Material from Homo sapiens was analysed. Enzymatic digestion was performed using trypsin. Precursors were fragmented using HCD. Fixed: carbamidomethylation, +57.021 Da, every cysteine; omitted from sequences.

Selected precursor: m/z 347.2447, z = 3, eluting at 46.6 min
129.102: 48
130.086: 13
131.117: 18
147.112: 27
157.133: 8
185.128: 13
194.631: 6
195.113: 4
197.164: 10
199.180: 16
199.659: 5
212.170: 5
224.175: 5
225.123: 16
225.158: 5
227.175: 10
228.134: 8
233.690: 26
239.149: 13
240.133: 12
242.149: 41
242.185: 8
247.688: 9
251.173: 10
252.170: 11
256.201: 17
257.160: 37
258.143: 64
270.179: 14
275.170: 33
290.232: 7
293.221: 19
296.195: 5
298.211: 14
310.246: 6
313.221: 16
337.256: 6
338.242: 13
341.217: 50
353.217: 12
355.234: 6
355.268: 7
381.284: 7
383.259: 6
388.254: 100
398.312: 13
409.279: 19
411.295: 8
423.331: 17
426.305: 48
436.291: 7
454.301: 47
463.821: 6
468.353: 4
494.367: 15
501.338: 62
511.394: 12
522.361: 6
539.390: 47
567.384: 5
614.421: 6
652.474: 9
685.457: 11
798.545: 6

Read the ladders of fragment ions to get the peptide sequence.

The precursor ion at m/z 347.2447 carries charge 3+, so its neutral mass is 1038.712 Da.

Reading from the C-terminal end, the y series starts at water plus a proton (19.018):
y1 147.112: +128.094 = K
y2 275.170: +128.058 = Q
y3 388.254: +113.084 = L/I
y4 501.338: +113.084 = L/I
y5 614.421: +113.083 = L/I
y6 685.457: +71.036 = A
y7 798.545: +113.088 = L/I
Going from the last y ion to the whole peptide (MH+): 241.17 = possibly K + L/I

For the b series, read from the N-terminus and start from a proton (1.007):
b2 242.185: +241.178 = possibly K + L/I
b3 355.268: +113.083 = L/I
b4 426.305: +71.037 = A
b5 539.390: +113.085 = L/I
b6 652.474: +113.084 = L/I
The whole peptide (MH+ - H2O) lies 369.23 above the last b ion, matching a gap that this step does not resolve

So far the sequence reads [241.178]LALLLQK, with masses in place of the unread parts. I and L are not distinguished.

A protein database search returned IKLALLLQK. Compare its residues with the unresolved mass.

241.178 = IK (calculated 241.179)
The whole peptide comes to 1038.717 Da, against 1038.712 measured.

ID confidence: near certain
Peak assignments: 129.102 = y1-H2O+; 130.086 = y1-NH3+; 147.112 = y1+; 157.133 = internal-LA-CO; 185.128 = internal-LA; 194.631 = y3++; 199.180 = internal-LL-CO; 224.175 = b2-H2O+; 225.158 = b2-NH3+; 227.175 = internal-LL; 242.149 = internal-LQ; 242.185 = b2+; 251.173 = y4++; 257.160 = y2-H2O+; 258.143 = y2-NH3+; 275.170 = y2+; 298.211 = internal-LAL; 313.221 = internal-KLA; 337.256 = b3-H2O+; 338.242 = b3-NH3+; 355.234 = internal-LLQ; 355.268 = b3+; 388.254 = y3+; 398.312 = a4+; 409.279 = b4-NH3+; 411.295 = internal-LALL; 426.305 = b4+; 463.821 = y8++; 501.338 = y4+; 511.394 = a5+; 522.361 = b5-NH3+; 539.390 = b5+; 614.421 = y5+; 652.474 = b6+; 685.457 = y6+; 798.545 = y7+